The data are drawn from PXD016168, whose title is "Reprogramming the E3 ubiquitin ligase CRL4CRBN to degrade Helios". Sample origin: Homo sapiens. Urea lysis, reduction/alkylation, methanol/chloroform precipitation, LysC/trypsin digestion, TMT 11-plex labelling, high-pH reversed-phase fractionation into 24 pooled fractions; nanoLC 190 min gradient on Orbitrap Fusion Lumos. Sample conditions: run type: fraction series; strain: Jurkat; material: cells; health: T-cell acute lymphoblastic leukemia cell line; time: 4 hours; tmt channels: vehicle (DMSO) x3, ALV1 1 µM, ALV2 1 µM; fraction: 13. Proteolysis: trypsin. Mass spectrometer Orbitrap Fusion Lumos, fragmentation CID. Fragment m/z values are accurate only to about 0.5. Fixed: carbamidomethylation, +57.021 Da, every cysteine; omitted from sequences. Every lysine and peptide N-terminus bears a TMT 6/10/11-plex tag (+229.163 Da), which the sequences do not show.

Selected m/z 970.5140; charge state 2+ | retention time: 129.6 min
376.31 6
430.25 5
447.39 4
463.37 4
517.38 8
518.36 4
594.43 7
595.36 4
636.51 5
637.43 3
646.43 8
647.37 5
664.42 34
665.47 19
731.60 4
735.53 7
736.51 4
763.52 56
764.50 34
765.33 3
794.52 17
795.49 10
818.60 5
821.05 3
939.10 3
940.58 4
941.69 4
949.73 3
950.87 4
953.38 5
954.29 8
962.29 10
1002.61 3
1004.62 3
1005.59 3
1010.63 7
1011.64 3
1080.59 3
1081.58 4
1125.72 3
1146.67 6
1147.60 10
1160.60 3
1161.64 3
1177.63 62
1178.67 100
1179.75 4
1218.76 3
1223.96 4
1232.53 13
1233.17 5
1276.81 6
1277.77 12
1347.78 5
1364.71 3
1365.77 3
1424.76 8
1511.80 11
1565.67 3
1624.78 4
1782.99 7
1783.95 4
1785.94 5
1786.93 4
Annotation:
| m/z | ion |
|---|---|
| 376.31 | y1 |
| 463.37 | y2 |
| 594.43 | y3 |
| 794.52 | y5 |
| 1080.59 | y8 |
| 1177.63 | y9 |
| 1276.81 | y10 |
| 430.25 | b2 |
| 517.38 | b3 |
| 664.42 | b4 |
| 763.52 | b5 |
| 1146.67 | b9 |
| 1160.60 | y9-NH3 |
| 646.43 | b4-H2O |
| 636.51 | a4 |
| 735.53 | a5 |
| 962.29 | prec-NH3++ |
| 665.47 | b4 13C |
| 764.50 | b5 13C |
| 795.49 | y5 13C |
Best match: SLSFVPGNDAEMSK
Certainty: 99%
Mods: only the fixed ones | Precursor error: +0.4 ppm | Explained intensity: 50% | Cleavages seen: 9 of 13 | Source protein: AT-rich interactive domain-containing protein 1B (ARID1B, Q8NFD5) | Protein positions: 2024-2037 | Taxon: Homo sapiens | Precursor neutral mass: 1939.013 Da | Order not shown by the fragments: S1-L2, G7-D9, A10-E11